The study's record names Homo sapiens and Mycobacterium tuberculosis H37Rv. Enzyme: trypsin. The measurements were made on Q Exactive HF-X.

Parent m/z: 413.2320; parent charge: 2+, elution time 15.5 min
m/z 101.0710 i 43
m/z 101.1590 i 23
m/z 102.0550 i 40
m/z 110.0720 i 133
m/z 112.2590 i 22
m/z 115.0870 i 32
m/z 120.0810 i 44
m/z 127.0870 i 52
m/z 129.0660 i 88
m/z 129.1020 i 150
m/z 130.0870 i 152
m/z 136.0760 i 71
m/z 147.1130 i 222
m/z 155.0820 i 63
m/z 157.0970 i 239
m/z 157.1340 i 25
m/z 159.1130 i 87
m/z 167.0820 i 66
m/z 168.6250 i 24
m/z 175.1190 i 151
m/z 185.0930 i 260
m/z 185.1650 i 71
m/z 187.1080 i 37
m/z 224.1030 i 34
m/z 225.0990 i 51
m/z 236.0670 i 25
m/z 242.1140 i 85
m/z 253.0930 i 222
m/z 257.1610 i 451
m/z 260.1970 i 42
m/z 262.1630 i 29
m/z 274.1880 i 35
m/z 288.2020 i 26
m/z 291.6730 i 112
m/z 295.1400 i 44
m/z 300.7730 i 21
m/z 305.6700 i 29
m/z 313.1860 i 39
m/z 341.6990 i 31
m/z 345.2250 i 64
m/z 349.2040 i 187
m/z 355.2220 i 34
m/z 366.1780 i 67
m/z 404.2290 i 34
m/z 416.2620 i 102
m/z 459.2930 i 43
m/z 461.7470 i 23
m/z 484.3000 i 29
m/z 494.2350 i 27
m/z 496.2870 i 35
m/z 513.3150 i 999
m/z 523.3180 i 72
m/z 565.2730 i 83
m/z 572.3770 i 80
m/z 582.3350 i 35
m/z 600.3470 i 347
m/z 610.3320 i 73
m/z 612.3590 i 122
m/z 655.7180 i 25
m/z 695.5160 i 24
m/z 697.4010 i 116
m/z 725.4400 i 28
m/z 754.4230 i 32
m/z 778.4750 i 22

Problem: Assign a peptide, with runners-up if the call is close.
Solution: AGPSPAAVR
Confidence: 99%

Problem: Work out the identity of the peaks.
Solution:
a2 101.0710
int. GP-CO 127.0870
b2 129.0660
int. GP 155.0820
int. PS-CO 157.0970
int. PS-H2O 167.0820
y1 175.1190
int. PS 185.0930
int. GPS-H2O 224.1030
int. GPS 242.1140
y5^2 257.1610
y2 274.1880
y6-H2O^2 291.6730
b4-H2O 295.1400
y3 345.2250
y7^2 349.2040
prec-H2O^2 404.2290
y4 416.2620
y5-NH3 496.2870
y5 513.3150
y6-H2O 582.3350
y6 600.3470
y7 697.4010
y8 754.4230

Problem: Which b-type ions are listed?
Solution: b2.

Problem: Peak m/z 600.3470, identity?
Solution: Assignment for m/z 600.3470: y6, i.e. the last 6 residues (SPAAVR), charge 1+.

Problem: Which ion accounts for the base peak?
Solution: The ion at m/z 513.3150 is y5, corresponding to the last 5 residues (PAAVR), charge 1+.

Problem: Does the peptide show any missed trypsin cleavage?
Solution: There are none.